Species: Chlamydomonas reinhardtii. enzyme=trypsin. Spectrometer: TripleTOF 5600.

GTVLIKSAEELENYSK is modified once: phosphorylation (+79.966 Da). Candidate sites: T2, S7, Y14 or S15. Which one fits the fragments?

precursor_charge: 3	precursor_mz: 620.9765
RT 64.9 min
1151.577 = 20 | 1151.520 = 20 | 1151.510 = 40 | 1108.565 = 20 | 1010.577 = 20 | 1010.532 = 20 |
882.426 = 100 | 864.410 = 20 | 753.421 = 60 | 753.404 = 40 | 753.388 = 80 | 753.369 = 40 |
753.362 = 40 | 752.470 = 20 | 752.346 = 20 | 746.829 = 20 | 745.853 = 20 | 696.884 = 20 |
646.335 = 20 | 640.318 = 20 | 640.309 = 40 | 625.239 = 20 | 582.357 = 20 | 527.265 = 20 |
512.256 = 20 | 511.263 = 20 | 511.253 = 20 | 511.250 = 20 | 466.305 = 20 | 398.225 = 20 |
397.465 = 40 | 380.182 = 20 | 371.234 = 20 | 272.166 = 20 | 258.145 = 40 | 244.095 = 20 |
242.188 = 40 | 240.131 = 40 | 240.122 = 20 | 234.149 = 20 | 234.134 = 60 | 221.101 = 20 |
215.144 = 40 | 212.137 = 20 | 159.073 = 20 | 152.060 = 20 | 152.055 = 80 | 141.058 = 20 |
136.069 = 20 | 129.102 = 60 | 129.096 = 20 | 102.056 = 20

Localization to S7 is in line with b2 at 159.073, b3 at 258.145 and b4 at 371.234; localization to T2 is not. With the modification on S7 there is a fit to y4 at 511.250, y6 at 753.369 and y7 at 882.426; with it on Y14 there is not. y2 at 234.149, y6 at 753.369 and y7 at 882.426 will fit S7 but will not fit S15. The residue carrying it is S7: GTVLIKS[+79.9663]AEELENYSK.

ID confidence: near certain, 99%
What each peak is: {"y2": 234.149, "y4": 511.250, "y6": 753.369, "y7": 882.426, "y12 2+": 745.853, "b2": 159.073, "b3": 258.145, "b4": 371.234, "y1-H2O": 129.102, "y3-NH3": 380.182, "y7-H2O": 864.410, "y10-H3PO4": 1151.520, "y11-H3PO4 2+": 640.309, "y13-H3PO4 2+": 753.388, "b3-H2O": 240.131, "b5-H2O": 466.305, "b8-H3PO4": 752.470, "b10-H3PO4": 1010.532, "Imm-E": 102.056}